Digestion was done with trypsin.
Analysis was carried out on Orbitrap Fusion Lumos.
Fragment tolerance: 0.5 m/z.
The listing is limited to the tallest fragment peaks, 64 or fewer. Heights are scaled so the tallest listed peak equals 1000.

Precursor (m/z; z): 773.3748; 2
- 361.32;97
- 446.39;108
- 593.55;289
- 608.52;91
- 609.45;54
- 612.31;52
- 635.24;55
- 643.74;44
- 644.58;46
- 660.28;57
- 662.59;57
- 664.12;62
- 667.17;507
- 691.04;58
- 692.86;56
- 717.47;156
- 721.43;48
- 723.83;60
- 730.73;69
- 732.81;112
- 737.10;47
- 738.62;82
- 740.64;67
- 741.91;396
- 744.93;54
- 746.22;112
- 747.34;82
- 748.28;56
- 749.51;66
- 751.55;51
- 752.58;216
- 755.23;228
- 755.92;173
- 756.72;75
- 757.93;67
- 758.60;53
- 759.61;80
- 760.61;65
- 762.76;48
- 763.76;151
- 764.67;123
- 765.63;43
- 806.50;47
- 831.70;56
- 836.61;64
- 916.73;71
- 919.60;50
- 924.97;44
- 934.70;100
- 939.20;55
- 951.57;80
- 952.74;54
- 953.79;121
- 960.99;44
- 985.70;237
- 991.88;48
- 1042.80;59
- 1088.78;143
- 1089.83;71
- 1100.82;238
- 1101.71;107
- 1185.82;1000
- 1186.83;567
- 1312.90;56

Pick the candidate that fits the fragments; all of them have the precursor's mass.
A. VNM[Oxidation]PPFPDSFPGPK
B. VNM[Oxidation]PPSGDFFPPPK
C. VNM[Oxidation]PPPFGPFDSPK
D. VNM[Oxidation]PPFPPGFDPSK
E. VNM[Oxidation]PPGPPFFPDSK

E. b and y ions that find a matching peak: 8 for A, 9 for B, 11 for C, 12 for D and 15 for E.

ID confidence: 99%
Fragment ions: b3 (361.32), y4 (446.39), y5 or y11^2 (593.55), y12^2 (667.17), y6 (740.64), b8 (806.50), y8-18 (916.73), y8 (934.70), b9 (953.79), y10 (1088.78), y10 13C (1089.83), b10 (1100.82), b10 13C (1101.71), y11 (1185.82), y11 13C (1186.83), b12 (1312.90)